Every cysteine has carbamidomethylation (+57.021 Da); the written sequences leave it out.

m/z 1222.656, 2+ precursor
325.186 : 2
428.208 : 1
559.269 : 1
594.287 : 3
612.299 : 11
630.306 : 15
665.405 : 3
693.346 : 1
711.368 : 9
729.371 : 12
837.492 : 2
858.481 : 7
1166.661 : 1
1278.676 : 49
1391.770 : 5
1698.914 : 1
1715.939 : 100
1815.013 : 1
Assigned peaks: {"y6": 665.41, "y8": 837.49, "y12": 1278.68, "y13": 1391.77, "y16": 1715.94, "y16++": 858.48, "y17": 1815.01, "b5": 559.27, "b6": 630.31, "b7": 729.37, "b11": 1166.66, "y16-NH3": 1698.91, "b6-H2O": 612.30, "b7-H2O": 711.37, "int(PNL)": 325.19}
ID: TTVQEAVPNLIPTQDATPRPAPK (confidence 90%)
Modifications: none
Chemical formula: C107H178N30O35
Theoretical neutral mass: 2443.3071 Da
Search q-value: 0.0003
Taxon: Pseudomonas putida

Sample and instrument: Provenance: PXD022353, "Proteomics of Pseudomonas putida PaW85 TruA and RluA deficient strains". Species: Pseudomonas putida KT2440. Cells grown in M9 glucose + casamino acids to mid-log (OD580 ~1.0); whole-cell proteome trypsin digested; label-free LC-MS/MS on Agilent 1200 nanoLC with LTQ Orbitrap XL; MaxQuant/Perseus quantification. Protease for the digest: trypsin. The data come from LTQ Orbitrap XL.